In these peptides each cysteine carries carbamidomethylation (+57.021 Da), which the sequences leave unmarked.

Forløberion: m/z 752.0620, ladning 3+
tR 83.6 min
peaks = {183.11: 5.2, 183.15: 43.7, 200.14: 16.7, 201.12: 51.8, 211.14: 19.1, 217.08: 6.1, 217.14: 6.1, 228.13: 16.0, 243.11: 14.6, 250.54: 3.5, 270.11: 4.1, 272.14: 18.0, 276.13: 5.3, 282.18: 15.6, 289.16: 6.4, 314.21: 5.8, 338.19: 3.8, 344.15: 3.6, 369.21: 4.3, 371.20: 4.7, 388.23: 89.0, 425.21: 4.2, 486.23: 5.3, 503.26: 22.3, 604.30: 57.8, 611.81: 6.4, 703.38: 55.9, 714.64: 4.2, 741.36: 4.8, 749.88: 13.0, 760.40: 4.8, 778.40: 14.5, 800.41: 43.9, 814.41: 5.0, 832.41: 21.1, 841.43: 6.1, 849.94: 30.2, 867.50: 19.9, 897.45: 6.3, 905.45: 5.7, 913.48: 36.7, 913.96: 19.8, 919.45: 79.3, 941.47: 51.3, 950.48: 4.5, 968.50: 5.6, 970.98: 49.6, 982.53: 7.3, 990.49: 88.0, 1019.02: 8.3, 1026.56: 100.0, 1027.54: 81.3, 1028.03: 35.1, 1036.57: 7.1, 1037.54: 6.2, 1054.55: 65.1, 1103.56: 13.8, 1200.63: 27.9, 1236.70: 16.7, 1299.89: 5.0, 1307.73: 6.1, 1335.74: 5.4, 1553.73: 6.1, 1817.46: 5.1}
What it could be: unassigned
Neutral mass: 2253.164 Da

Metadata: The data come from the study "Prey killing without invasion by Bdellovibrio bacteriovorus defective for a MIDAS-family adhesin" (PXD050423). Sample conditions: organism: Escherichia coli prey with Bdellovibrio bacteriovorus predator; strain: B. bacteriovorus HD100 Δbd0875 on E. coli S17-1; material: empty bdelloplasts enriched by Percoll gradient; genotype: predator deletion of bd0875 (MIDAS adhesin). Protein cleavage by trypsin. MS2 spectra: HCD, acquired on Q Exactive.